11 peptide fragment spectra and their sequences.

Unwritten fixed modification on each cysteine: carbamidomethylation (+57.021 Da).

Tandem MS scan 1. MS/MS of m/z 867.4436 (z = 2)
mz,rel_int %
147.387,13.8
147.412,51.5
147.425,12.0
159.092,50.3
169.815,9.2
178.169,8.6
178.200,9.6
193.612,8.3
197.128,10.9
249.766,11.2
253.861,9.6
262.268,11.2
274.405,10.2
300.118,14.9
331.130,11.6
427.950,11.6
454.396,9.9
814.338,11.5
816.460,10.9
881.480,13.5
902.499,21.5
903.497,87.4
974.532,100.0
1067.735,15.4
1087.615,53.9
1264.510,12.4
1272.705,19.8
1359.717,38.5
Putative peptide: TSWSGQIASLETQVAR (confidence 0.90)
Peak identities: 974.532: y9; 903.497: y8; 1087.615: y10; 159.092: W immonium; 1359.717: y13; 1272.705: y12; 816.460: y7

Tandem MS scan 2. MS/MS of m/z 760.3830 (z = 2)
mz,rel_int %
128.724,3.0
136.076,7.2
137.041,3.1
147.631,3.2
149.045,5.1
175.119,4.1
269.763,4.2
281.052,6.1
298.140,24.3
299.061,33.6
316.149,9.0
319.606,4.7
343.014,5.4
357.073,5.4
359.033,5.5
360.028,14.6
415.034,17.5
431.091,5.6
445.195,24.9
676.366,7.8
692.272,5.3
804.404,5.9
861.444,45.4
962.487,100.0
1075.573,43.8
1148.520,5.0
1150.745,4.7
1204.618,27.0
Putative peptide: DSIEITGQATSLER (confidence 0.90)
Peak identities: 962.487: y9; 861.444: y8; 1075.573: y10; 1204.618: y11; 445.195: b4; 298.140: b3-H2O; 316.149: b3; 676.366: y6; 175.119: y1

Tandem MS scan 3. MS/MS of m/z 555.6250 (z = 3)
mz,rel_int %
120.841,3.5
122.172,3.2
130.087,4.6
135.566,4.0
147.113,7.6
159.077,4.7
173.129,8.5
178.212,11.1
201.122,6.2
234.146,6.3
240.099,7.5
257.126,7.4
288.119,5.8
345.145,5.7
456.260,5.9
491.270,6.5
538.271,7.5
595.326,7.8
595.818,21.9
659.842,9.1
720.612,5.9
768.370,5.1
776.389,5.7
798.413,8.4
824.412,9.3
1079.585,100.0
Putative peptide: LSEQQPALHNAELSK (confidence 0.90)
Peak identities: 1079.585: y10; 595.818: y11-NH3^2; 659.842: y12-NH3^2; 173.129: a2; 798.413: y7; 595.326: y11-H2O^2; 147.113: y1; 257.126: internal-QQ; 234.146: y2; 201.122: b2; 776.389: y14^2; 130.087: y1-NH3

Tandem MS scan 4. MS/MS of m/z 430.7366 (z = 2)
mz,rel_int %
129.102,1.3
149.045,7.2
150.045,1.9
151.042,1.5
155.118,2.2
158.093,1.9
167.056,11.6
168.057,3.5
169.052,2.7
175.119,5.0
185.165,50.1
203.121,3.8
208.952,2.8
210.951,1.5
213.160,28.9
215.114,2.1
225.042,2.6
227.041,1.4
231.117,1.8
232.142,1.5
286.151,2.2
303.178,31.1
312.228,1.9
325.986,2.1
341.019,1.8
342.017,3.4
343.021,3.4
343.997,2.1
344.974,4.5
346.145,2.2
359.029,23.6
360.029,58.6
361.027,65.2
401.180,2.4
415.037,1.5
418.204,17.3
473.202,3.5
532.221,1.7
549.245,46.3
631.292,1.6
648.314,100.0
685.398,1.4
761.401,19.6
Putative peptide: VLVMDAGR (confidence 0.99)
Peak identities: 648.314: y6; 185.165: a2; 549.245: y5; 303.178: y3; 213.160: b2; 761.401: y7; 418.204: y4; 175.119: y1; 203.121: internal-VM-CO; 401.180: y4-NH3; 346.145: internal-VMD; 286.151: y3-NH3; 215.114: y2-NH3; 312.228: b3; 158.093: y1-NH3; 231.117: internal-VM; 532.221: y5-NH3; 631.292: y6-NH3; 232.142: y2

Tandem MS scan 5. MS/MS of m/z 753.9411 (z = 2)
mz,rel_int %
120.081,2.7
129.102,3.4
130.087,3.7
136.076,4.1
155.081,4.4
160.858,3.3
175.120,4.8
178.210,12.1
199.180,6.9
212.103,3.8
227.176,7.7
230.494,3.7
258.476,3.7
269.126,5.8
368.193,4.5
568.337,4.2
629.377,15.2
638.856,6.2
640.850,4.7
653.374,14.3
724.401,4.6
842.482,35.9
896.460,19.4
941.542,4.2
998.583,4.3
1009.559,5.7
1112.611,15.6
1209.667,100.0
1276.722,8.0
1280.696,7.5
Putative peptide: LLAPGGGVGGVGGGVALR (confidence 0.90)
Peak identities: 1209.667: y15; 842.482: y10; 1112.611: y14; 629.377: y7; 227.176: b2; 1280.696: y16; 199.180: a2; 269.126: internal-PGGG; 175.120: y1; 640.850: y16^2; 368.193: internal-PGGGV; 155.081: internal-PG; 998.583: y12; 941.542: y11; 212.103: internal-PGG

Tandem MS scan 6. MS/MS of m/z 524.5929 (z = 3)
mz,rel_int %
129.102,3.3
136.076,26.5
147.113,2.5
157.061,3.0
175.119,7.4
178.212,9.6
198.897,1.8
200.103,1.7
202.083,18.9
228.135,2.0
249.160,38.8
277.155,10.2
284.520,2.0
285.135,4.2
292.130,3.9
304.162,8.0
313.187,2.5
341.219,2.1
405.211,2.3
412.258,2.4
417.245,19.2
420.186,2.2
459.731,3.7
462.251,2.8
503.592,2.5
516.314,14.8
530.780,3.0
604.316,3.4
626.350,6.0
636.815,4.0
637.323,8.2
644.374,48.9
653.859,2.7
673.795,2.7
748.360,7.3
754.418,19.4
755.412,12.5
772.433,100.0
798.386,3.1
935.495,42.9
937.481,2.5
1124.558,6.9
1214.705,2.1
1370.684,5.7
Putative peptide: SNVFHHNVTELM(+15.99)K (confidence 0.90)
Peak identities: 202.083: b2; 637.323: y5; 1124.558: y9; 1370.684: y11; 129.102: y1-H2O; 147.113: y1

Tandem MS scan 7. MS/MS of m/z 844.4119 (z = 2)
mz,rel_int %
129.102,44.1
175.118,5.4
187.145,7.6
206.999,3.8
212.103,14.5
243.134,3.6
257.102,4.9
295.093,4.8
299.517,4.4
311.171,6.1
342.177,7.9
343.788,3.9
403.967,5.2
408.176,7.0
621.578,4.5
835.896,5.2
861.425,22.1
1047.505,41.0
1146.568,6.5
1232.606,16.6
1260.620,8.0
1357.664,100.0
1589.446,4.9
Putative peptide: DSKPNVWWSLNGER (confidence 0.90)
Peak identities: 1357.664: y11; 1047.505: y8; 861.425: y7; 212.103: internal-PN; 1260.620: y10; 1146.568: y9; 311.171: internal-PNV; 175.118: y1; 835.896: p-NH3^2

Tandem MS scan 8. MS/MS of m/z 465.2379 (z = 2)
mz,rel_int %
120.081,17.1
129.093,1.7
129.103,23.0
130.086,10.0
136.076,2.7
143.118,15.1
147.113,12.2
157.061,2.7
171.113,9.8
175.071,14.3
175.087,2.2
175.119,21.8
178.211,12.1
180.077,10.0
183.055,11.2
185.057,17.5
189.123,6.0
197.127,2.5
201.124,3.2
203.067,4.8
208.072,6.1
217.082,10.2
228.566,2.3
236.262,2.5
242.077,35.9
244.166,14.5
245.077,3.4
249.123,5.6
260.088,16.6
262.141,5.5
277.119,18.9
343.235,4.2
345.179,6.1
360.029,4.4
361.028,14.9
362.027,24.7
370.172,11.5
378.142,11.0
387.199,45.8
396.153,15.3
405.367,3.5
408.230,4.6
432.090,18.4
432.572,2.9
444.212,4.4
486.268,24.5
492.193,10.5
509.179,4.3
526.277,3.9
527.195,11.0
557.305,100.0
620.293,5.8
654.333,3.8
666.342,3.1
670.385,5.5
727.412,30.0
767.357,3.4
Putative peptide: DSGLAVPDR (confidence 0.99)
Peak identities: 557.305: y5; 387.199: y3; 242.077: b3-H2O; 727.412: y7; 486.268: y4; 175.119: y1; 185.057: b2-H2O; 260.088: b3; 143.118: internal-GL-CO; 175.071: a2; 370.172: y3-NH3; 171.113: internal-GL; 670.385: y6; 203.067: b2; 444.212: b5; 197.127: internal-VP

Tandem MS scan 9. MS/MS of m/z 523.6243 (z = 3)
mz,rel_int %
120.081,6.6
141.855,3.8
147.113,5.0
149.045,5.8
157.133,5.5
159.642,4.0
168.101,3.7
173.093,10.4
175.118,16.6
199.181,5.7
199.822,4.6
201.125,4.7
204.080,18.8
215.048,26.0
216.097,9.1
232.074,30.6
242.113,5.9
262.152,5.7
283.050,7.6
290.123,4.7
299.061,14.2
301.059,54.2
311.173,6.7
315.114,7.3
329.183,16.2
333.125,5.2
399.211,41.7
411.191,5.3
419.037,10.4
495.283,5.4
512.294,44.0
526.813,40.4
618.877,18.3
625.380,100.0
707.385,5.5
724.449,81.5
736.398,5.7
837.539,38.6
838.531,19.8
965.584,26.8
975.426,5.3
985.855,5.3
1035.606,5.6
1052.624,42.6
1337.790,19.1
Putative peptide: ACTALSQLVLIHSR (confidence 0.99)
Peak identities: 625.380: y5; 724.449: y6; 512.294: y4; 1052.624: y9; 399.211: y3; 526.813: y9^2; 837.539: y7; 232.074: b2; 965.584: y8; 1337.790: y12; 204.080: a2; 618.877: y11^2; 175.118: y1; 329.183: internal-LSQ; 173.093: internal-TA; 216.097: internal-SQ; 315.114: b3-H2O; 311.173: internal-LSQ-H2O; 262.152: y2; 1035.606: y9-NH3; 333.125: b3; 201.125: internal-LS

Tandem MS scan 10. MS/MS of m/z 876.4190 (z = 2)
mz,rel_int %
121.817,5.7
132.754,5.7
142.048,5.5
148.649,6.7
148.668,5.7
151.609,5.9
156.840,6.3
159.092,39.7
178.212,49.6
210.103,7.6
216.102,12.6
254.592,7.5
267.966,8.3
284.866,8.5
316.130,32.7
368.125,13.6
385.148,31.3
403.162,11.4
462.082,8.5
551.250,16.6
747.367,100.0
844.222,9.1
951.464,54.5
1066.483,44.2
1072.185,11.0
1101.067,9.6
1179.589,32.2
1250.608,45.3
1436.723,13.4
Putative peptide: WESVALDGFPVSMADK (confidence 0.99)
Peak identities: 747.367: y7; 951.464: y9; 1250.608: y12; 1066.483: y10; 159.092: W immonium; 316.130: b2; 1179.589: y11; 385.148: b3-H2O; 551.250: y5; 1436.723: y14; 403.162: b3

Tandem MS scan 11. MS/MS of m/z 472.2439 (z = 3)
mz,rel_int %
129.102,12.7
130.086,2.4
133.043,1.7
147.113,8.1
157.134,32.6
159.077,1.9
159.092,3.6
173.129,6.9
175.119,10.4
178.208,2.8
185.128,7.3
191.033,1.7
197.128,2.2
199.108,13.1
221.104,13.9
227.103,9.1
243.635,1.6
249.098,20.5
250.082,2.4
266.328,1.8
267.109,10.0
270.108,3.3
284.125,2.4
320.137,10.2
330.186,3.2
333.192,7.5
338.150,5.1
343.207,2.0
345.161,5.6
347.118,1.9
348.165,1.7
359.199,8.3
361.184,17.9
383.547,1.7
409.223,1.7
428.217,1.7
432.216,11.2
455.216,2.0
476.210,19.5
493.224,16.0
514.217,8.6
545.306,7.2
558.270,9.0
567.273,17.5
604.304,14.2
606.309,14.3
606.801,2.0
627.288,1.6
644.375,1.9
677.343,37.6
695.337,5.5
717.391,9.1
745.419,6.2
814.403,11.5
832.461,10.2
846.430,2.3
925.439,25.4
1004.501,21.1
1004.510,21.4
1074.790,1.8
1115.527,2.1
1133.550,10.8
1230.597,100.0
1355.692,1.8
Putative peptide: ALPEGTEIKDGER (confidence 0.99)
Peak identities: 1230.597: y11; 157.134: a2; 1004.501: y9; 476.210: y4; 361.184: y3; 567.273: y10^2; 604.304: y5; 199.108: internal-PE-CO; 1133.550: y10; 175.119: y1; 717.391: y6; 227.103: internal-PE; 558.270: y10-H2O^2; 514.217: internal-PEGTE; 359.199: y6^2; 185.128: b2; 284.125: internal-PEG; 846.430: y7; 1115.527: y10-H2O; 606.801: y11-H2O^2; 159.077: internal-GT

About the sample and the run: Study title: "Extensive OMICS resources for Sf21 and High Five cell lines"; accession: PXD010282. Species listed for the study: Spodoptera frugiperda and Trichoplusia ni. Protease for the digest: trypsin. Where isotope peaks gave a fragment's charge, it was converted to its singly charged m/z.